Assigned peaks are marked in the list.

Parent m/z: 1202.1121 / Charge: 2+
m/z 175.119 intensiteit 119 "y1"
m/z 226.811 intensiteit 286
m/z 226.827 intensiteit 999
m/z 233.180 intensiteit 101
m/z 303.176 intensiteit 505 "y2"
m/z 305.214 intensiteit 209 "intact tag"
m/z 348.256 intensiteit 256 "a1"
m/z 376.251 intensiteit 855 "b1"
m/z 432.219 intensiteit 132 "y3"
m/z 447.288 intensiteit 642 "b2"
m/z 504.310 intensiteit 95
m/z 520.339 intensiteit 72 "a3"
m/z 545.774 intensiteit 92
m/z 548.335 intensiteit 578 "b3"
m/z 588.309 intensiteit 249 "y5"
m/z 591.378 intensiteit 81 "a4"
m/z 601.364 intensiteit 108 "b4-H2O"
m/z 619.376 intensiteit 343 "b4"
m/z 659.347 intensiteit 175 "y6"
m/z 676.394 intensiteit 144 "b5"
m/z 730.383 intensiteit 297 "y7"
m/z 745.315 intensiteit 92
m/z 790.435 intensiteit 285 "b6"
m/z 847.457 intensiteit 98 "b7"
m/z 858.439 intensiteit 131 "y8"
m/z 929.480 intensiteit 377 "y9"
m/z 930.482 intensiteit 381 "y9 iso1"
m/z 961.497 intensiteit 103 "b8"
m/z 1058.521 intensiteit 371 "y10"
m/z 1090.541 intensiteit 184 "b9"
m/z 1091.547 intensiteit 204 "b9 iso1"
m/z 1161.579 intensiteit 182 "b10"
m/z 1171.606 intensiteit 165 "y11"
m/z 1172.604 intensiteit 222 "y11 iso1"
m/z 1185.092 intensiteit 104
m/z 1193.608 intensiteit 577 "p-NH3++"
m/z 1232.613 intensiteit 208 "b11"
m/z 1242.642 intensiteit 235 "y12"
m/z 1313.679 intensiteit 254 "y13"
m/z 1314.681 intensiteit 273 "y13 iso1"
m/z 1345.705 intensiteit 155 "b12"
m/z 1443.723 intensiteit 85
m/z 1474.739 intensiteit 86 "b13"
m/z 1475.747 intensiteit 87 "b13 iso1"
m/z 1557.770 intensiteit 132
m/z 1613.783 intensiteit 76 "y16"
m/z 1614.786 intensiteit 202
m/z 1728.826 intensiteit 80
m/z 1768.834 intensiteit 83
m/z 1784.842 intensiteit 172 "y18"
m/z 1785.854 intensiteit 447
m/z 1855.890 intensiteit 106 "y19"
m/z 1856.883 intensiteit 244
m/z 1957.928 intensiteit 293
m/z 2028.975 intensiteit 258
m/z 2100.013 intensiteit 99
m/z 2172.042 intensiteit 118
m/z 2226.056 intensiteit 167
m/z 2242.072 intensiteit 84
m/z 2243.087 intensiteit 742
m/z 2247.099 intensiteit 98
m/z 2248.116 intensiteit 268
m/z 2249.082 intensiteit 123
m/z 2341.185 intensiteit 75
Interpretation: [TMTpro]-AATAGNGNEAAIEAQAAGVEQR
P(correct): 0.99
Chemical formula: C92[13C]7H164N30[15N]2O37
Matched intensity: 64%
Neutral mass: 2402.210 Da
Order not shown by the fragments: G18-V19

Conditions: The peptides come from proteins digested with trypsin. Mass spectrometer used: Orbitrap Fusion Lumos.